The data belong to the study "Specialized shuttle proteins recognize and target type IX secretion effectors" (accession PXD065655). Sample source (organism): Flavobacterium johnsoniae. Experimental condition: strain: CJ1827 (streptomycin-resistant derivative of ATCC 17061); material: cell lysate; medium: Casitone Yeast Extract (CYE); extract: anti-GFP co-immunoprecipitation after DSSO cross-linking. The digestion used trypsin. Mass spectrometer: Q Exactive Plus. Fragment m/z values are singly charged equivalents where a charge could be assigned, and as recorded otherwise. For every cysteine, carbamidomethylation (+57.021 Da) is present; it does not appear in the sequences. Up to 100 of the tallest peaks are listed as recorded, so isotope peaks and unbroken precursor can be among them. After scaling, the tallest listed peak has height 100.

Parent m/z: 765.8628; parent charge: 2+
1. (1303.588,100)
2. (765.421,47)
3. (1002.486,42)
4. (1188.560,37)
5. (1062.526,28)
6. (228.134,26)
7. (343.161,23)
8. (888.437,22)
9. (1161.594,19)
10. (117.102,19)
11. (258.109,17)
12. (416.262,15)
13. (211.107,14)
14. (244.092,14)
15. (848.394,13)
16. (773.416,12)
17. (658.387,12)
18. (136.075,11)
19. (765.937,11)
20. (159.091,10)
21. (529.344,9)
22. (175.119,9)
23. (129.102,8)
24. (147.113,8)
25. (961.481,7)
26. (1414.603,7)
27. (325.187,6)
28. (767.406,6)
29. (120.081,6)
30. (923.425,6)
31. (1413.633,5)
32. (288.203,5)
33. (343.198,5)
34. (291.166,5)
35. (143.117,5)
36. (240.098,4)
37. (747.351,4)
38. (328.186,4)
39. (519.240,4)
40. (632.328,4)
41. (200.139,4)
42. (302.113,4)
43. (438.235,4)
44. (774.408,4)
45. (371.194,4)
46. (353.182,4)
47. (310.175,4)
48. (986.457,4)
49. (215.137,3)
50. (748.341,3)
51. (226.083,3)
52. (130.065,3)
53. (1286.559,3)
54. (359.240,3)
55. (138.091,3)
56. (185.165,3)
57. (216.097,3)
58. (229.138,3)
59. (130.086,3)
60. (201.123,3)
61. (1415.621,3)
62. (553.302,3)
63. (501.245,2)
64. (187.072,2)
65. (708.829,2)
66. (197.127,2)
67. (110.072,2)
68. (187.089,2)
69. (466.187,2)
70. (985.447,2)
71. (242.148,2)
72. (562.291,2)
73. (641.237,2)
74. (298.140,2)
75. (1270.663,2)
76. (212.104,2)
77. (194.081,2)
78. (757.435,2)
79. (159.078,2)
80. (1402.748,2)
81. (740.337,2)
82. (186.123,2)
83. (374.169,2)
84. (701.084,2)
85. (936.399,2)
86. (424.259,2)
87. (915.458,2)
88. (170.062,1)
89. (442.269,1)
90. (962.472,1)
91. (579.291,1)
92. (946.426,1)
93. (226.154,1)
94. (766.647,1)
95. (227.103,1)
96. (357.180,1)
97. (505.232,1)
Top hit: VQDWNDDEIGAIR (prob. 0.99)
Formula: C65H99N19O24
Precursor error: +0.0 ppm
Explained intensity: 51%
Protein match: Small ribosomal subunit protein uS13 (rpsM, A5FN18)
Taxon: Flavobacterium johnsoniae
Neutral mass: 1529.711 Da
Fragment assignments:
y1 175.12
y2 288.20
y3 359.24
y4 416.26
y5 529.34
y6 658.39
y7 773.42
y8 888.44
y9 1002.49
y10 1188.56
y11 1303.59
b2 228.13
b3 343.16
y11-NH3 1286.56
y12-H2O 1413.63
b2-NH3 211.11
a2 200.14
int QD-CO 216.10
int IGA 242.15
int QD 244.09
int DW 302.11
int EIGA 371.19
imm(W) 159.09
b2 isotope 229.14